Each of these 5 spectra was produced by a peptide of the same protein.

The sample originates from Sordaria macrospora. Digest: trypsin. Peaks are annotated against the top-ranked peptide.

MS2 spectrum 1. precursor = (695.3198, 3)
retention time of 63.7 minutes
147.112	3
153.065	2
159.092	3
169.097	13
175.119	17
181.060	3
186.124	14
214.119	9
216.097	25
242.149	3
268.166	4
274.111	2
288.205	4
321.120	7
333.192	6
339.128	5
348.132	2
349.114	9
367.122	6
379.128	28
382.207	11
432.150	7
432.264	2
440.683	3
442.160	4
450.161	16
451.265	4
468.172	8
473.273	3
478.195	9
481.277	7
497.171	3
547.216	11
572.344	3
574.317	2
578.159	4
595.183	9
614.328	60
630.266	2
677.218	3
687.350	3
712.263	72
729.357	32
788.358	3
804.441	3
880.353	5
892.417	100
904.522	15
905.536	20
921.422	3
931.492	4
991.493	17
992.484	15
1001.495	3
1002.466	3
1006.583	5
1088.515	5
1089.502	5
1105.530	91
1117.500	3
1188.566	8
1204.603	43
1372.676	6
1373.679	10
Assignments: y1+ (175.119), y2+ (288.205), y3+ (451.265), y4+ (614.328), y5+ (729.357), y6+ (892.417), y7+ (991.493), y8+ (1105.530), y9+ (1204.603), y11+ (1372.676), b2+ (216.097), b3+ (379.128), b4+ (478.195), b6+ (712.263), b8+ (880.353), b5-H2O+ (547.216), internal-PA (169.097), internal-VN-CO (186.124), internal-VN (214.119), internal-PAV (268.166), internal-PAVN (382.207), internal-YDY (442.160), internal-PAVNV (481.277), internal-M(+31.99)VSM(+15.99) (497.171)
Suggested sequence: SQM(+31.99)VSM(+15.99)PAVNVYDYYIR (confidence 90%)

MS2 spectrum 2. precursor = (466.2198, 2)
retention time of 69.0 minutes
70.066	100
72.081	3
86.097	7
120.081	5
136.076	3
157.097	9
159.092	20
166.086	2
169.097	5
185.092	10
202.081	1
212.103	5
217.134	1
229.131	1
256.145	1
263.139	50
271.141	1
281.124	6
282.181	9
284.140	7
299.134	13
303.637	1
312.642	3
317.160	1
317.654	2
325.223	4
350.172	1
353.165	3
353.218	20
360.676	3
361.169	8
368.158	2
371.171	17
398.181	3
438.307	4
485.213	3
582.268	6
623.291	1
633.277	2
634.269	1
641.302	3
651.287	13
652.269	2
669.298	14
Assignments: y1+ (166.086), y2+ (263.139), y3+ (350.172), b2+ (185.092), b3+ (371.171), b5+ (582.268), b6+ (669.298), b3-H2O+ (353.165), b6-H2O+ (651.287), b6-NH3+ (652.269), a2+ (157.097), a6+ (641.302), internal-NS (202.081), internal-PN (212.103), internal-PW-CO (256.145), internal-PNS-H2O (281.124), internal-PW (284.140), internal-PNS (299.134), internal-WPN (398.181), internal-WPNS (485.213), imm. P (70.066), imm. F (120.081), imm. W (159.092)
Suggested sequence: SPWPNSPF (confidence 98%)

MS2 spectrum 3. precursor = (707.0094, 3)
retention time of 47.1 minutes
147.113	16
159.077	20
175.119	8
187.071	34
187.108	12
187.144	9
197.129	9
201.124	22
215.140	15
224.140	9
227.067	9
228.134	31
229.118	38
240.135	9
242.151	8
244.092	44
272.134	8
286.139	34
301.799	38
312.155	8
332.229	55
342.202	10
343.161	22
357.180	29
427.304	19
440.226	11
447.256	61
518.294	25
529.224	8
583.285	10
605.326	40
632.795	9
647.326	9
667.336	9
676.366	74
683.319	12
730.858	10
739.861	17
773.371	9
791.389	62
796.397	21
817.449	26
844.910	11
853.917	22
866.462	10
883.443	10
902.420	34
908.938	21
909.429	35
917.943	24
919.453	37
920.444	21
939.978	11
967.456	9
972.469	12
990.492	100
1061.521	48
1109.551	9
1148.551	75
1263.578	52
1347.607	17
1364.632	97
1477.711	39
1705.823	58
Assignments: y1+ (147.113), y3+ (332.229), y4+ (447.256), y5+ (518.294), y6+ (605.326), y7+ (676.366), y8+ (791.389), y9+ (919.453), y10+ (990.492), y11+ (1061.521), y12+ (1148.551), y13+ (1263.578), y14+ (1364.632), y15+ (1477.711), y17+ (1705.823), b2+ (187.071), b3+ (286.139), b5+ (529.224), y8-H2O+ (773.371), y9-NH3+ (902.420), y10-H2O+ (972.469), y14-NH3+ (1347.607), y17-NH3++ (844.910), y18-NH3++ (908.938), a2+ (159.077), internal-LT-CO (187.144), internal-LT-H2O (197.129), internal-DL-CO (201.124), internal-LT (215.140), internal-VQ (228.134), internal-DL (229.118), internal-QD (244.092), internal-DLL (342.202), internal-DVQ (343.161)
Suggested sequence: ADVQDLLTDSAAQDASAN(+0.98)GKK (confidence 99%)

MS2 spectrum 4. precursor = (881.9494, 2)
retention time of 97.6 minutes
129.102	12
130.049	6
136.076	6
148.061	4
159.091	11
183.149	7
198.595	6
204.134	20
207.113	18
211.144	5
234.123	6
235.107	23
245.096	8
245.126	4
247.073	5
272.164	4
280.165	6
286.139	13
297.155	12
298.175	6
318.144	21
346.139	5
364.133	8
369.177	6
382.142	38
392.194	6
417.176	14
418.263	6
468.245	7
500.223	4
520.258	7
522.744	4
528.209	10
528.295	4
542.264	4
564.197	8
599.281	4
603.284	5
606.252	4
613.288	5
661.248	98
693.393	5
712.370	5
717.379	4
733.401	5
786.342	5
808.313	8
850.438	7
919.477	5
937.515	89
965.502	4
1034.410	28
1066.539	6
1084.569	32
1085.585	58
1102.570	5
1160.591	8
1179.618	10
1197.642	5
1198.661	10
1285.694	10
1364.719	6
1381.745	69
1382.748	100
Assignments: y2+ (204.134), y4+ (418.263), y6+ (693.393), y8+ (937.515), y9+ (1084.569), y12+ (1381.745), b2+ (235.107), b3+ (382.142), y1-H2O+ (129.102), y12-NH3+ (1364.719), b3-CH4SO+ (318.144), b3-H2O+ (364.133), a2+ (207.113), internal-PSI-H2O (280.165), internal-PSI (298.175), internal-FPF (392.194), y12+ isotope (1382.748)
Suggested sequence: SFM(+15.99)PSIFPFFQTIGK (confidence 99%)

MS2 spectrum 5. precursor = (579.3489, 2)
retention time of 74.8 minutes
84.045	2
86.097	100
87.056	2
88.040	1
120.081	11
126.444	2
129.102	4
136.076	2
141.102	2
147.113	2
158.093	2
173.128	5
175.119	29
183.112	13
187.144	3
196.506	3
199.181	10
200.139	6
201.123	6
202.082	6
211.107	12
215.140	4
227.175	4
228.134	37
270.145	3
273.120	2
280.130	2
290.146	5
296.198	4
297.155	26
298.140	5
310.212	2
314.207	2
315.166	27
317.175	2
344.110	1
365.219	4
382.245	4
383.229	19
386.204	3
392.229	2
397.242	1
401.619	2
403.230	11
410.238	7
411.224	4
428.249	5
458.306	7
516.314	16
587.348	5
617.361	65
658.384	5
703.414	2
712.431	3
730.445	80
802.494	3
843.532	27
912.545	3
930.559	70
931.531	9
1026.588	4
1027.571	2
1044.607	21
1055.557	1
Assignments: y1+ (175.119), y2+ (290.146), y3+ (403.230), y4+ (516.314), y5+ (617.361), y6+ (730.445), y7+ (843.532), y8+ (930.559), y9+ (1044.607), b2+ (228.134), b3+ (315.166), b4+ (428.249), y1-NH3+ (158.093), y2-NH3+ (273.120), y3-NH3+ (386.204), y6-H2O+ (712.431), y8-H2O+ (912.545), y9-H2O+ (1026.588), y9-NH3+ (1027.571), b2-NH3+ (211.107), b3-H2O+ (297.155), b3-NH3+ (298.140), b4-H2O+ (410.238), b4-NH3+ (411.224), a2+ (200.139), internal-SL-CO (173.128), internal-SL-H2O (183.112), internal-LT-CO (187.144), internal-LL-CO (199.181), internal-SL (201.123), internal-NS (202.082), internal-LT (215.140), internal-LL (227.175), internal-SLL-H2O (296.198), internal-SLL (314.207), imm. L/I (86.097), imm. N (87.056), imm. D (88.040)
Suggested sequence: INSLLTLLDR (confidence 99%)

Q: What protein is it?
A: HECT-type E3 ubiquitin transferase (SMACR_06263, A0A8S8ZDN5).